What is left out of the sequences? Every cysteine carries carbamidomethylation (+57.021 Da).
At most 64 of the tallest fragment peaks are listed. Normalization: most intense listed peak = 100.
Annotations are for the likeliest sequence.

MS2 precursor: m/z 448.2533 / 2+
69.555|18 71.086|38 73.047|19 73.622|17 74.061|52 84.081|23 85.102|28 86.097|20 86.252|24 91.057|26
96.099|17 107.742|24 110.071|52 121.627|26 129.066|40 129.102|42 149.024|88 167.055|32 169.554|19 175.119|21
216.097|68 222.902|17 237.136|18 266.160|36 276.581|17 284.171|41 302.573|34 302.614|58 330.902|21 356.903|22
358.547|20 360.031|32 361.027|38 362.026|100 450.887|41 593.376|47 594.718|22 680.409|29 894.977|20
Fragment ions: 284.171 -> y2 +HK, 593.376 -> y5 +PLV, 680.409 -> y6 +S, 216.097 -> b2 +TN, 129.102 -> y1-H2O, 266.160 -> y2-H2O, 74.061 -> a1, 84.081 -> K-NH3 immonium, 86.097 -> L/I immonium, 110.071 -> H immonium
Leading candidate: TNSPLVHK
Match confidence: 90%
Other candidates: nothing close
Monoisotopic mass: 894.4923 Da | Explained intensity: 31% | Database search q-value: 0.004 | Protein match: NADH-ubiquinone oxidoreductase 78 kDa subunit, mitochondrial (ASPBRDRAFT_131030, A0A1L9UC52) | Location: 106-113 | Taxon: Aspergillus brasiliensis | Neutral mass: 894.492 Da

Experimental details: Origin (species): Aspergillus brasiliensis CBS 101740. Conditions of this sample: strain: CBS 101740; material: conidia; treatment: untreated control; dose: 0 J/cm2. The peptides result from digestion with trypsin. Acquisition instrument: Q Exactive HF.